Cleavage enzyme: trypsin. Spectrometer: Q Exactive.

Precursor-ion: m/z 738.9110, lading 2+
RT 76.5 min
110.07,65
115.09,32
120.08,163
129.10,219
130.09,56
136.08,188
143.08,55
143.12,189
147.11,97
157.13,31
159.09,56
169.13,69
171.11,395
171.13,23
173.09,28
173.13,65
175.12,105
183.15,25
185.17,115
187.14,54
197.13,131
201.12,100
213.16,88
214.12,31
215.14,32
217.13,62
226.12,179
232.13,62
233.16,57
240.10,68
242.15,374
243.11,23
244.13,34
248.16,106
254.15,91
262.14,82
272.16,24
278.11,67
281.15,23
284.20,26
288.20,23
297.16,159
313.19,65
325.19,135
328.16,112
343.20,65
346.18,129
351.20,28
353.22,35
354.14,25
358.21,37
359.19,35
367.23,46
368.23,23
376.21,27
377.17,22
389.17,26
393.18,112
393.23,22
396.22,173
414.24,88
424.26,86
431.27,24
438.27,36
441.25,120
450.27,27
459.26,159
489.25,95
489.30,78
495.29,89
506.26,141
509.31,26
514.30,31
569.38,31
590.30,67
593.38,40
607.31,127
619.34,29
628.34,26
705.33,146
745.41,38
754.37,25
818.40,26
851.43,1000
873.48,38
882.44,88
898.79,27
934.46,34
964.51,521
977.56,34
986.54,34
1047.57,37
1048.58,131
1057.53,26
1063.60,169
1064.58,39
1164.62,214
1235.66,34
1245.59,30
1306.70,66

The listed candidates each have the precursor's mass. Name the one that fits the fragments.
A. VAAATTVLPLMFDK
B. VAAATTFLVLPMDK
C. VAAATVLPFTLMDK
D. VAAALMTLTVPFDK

C

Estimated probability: 0.99
Annotation: 147.11 y1+ | 262.14 y2+ | 393.18 y3+ | 506.26 y4+ | 607.31 y5+ | 754.37 y6+ | 851.43 y7+ | 964.51 y8+ | 1063.60 y9+ | 1164.62 y10+ | 1235.66 y11+ | 1306.70 y12+ | 171.11 b2+ | 242.15 b3+ | 313.19 b4+ | 414.24 b5+ | 129.10 y1-H2O+ | 130.09 y1-NH3+ | 244.13 y2-H2O+ | 396.22 b5-H2O+ | 495.29 b6-H2O+ | 143.12 a2+ | 115.09 internal-AA-CO | 143.08 internal-AA | 173.09 internal-AT | 173.13 internal-TV-CO | 185.17 internal-VL-CO | 187.14 internal-TL-CO | 197.13 internal-TL-H2O | 201.12 internal-TV | 213.16 internal-VL | 214.12 internal-AAA | 215.14 internal-TL | 328.16 internal-PFT-H2O | 343.20 internal-AATV | 346.18 internal-PFT | 358.21 internal-LPF | 459.26 internal-LPFT | 590.30 internal-PFTLM | 705.33 internal-PFTLMD | 120.08 Imm-F